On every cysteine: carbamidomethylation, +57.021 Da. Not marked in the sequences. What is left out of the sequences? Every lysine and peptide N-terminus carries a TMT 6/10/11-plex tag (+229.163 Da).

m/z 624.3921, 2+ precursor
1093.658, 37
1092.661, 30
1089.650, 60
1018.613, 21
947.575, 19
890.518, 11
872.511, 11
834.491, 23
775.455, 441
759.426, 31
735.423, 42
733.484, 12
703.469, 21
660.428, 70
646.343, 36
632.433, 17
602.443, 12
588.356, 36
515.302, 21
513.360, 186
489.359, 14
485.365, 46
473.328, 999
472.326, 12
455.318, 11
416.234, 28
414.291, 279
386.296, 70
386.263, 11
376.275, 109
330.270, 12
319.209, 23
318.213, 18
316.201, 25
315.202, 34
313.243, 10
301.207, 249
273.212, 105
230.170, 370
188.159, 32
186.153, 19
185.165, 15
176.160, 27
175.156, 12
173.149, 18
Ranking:
#1 ALVFDPK | 99%
Monoisotopic mass: 1246.7691 Da
Bonds covered: 6 of 6
Protein match: Elongation factor 1-gamma (eEF1gamma, Q9NJH0)
Protein positions: 209-215
Species: Drosophila melanogaster
Neutral mass: 1246.770 Da
Assignments:
1093.658, 37 <unassigned>
1092.661, 30 <unassigned>
1089.650, 60 <unassigned>
1018.613, 21 <unassigned>
947.575, 19 <y6>
890.518, 11 <unassigned>
872.511, 11 <b6>
834.491, 23 <y5>
775.455, 441 <b5>
759.426, 31 <unassigned>
735.423, 42 <y4>
733.484, 12 <unassigned>
703.469, 21 <unassigned>
660.428, 70 <b4>
646.343, 36 <unassigned>
632.433, 17 <a4>
602.443, 12 <unassigned>
588.356, 36 <y3>
515.302, 21 <unassigned>
513.360, 186 <b3>
489.359, 14 <unassigned>
485.365, 46 <a3>
473.328, 999 <y2>
472.326, 12 <unassigned>
455.318, 11 <y2-H2O>
416.234, 28 <unassigned>
414.291, 279 <b2>
386.296, 70 <a2>
386.263, 11 <unassigned>
376.275, 109 <y1>
330.270, 12 <unassigned>
319.209, 23 <unassigned>
318.213, 18 <unassigned>
316.201, 25 <unassigned>
315.202, 34 <unassigned>
313.243, 10 <unassigned>
301.207, 249 <b1>
273.212, 105 <a1>
230.170, 370 <cleaved tag>
188.159, 32 <unassigned>
186.153, 19 <unassigned>
185.165, 15 <unassigned>
176.160, 27 <unassigned>
175.156, 12 <unassigned>
173.149, 18 <unassigned>

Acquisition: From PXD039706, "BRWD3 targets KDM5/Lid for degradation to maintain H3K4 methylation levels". The origin of the sample is Drosophila melanogaster. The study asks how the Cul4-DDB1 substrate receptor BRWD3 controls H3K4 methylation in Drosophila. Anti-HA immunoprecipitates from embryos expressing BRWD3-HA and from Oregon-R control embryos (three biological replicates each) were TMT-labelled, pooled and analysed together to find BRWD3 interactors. Sample conditions: material: embryos; time: 18-24 h after egg laying; extract: anti-HA immunoprecipitation; mixed conditions: BRWD3-HA IP and Oregon-R control IP, 3 replicates each. Digested with trypsin. Precursors were fragmented using HCD; instrument: Orbitrap Fusion.